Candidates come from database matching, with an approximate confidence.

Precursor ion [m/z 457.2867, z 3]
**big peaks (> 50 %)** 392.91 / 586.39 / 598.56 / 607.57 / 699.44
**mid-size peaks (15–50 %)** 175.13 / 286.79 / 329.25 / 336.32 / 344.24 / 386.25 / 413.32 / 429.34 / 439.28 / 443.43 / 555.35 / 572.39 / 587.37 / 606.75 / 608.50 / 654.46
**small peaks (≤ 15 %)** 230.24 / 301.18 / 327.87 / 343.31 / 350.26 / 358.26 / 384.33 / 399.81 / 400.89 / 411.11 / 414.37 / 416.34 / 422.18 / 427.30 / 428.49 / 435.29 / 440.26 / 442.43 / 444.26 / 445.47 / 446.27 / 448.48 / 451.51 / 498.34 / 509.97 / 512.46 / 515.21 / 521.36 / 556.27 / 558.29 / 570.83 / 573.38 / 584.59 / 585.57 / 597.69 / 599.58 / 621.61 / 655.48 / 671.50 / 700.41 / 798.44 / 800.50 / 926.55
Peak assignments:
* 586.39 = b3
* 598.56 = b9++
* 392.91 = y7++
* 699.44 = b4
* 572.39 = y5
* 429.34 = a2
* 336.32 = y6++
* 439.28 = b2-H2O
* 175.13 = y1
* 587.37 = b3 M+1
* 654.46 = y6-NH3
* 329.25 = b1
* 286.79 = y5++
* 448.48 = y8-H2O++
* 521.36 = y9++
* 451.51 = prec-H2O+++
* 558.29 = a3
* 671.50 = y6
* 700.41 = b4 M+1
* 573.38 = y5 M+1
* 515.21 = y4
* 428.49 = b6++
* 655.48 = y6-NH3 M+1
* 427.30 = y3-NH3
* 498.34 = y4-NH3
* 399.81 = b5++
* 798.44 = b5
* 926.55 = b7
* 301.18 = a1
Rank 1: [+229.1629]-VQEIVGALRR
Match confidence: 99%
Formula: C57[13C]4H109N18[15N]O16
Bonds covered: 7 of 9
Protein's organism: Mus musculus

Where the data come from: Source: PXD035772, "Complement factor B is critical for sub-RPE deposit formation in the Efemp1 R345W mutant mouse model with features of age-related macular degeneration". Sample organism: Mus musculus. The proteins underwent trypsin digestion. Setup: Orbitrap Fusion Lumos, CID. Fragment masses are of low resolution, good to about 0.5 m/z.